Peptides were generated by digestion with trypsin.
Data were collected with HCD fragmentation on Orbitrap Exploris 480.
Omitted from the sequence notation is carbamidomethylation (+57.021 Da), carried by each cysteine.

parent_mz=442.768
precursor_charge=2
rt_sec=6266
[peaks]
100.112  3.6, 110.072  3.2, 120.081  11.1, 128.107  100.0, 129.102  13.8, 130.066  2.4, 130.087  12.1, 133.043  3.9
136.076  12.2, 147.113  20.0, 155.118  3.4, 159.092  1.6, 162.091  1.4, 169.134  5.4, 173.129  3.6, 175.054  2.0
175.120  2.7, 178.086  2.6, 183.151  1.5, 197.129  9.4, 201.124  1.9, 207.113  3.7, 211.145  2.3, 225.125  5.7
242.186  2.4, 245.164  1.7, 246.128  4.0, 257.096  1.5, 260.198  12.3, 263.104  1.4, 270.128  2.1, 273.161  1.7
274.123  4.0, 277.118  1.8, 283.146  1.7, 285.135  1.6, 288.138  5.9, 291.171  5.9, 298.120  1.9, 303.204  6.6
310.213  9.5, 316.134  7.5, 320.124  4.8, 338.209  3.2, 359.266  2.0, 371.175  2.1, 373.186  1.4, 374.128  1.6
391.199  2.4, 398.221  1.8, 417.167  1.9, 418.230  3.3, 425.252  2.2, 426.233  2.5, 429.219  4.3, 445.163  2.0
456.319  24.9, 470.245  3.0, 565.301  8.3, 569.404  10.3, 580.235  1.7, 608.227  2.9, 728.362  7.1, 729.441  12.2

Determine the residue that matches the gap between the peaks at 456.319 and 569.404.
The gap is 113.085, which matches leucine or isoleucine (L/I), residue mass 113.084.

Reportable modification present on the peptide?
Yes, the peptide has acetylation on the N-terminus.

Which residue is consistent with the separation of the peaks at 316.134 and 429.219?
The gap amounts to 113.085; the matching residue is leucine or isoleucine (L/I) at residue mass 113.084.

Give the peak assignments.
147.113	y1
260.198	y2
359.266	y3
456.319	y4
569.404	y5
729.441	y6
316.134	b2
429.219	b3
129.102	y1-H2O
130.087	y1-NH3
242.186	y2-H2O
298.120	b2-H2O
128.107	a1
288.138	a2
169.134	int PV-CO
183.151	int LP-CO
197.129	int PV
211.145	int LP
246.128	int CL-CO
274.123	int CL
310.213	int LPV
371.175	int CLP
470.245	int CLPV
133.043	imm(C(cam))

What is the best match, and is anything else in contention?
(+42.01)-ICLPVLK
Est. probability: 90%

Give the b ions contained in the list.
b2 and b3.

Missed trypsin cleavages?
No, none.

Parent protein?
Hydroxysteroid dehydrogenase-like protein 2 (732974, A0A8R2GCJ9), residues 137 to 143.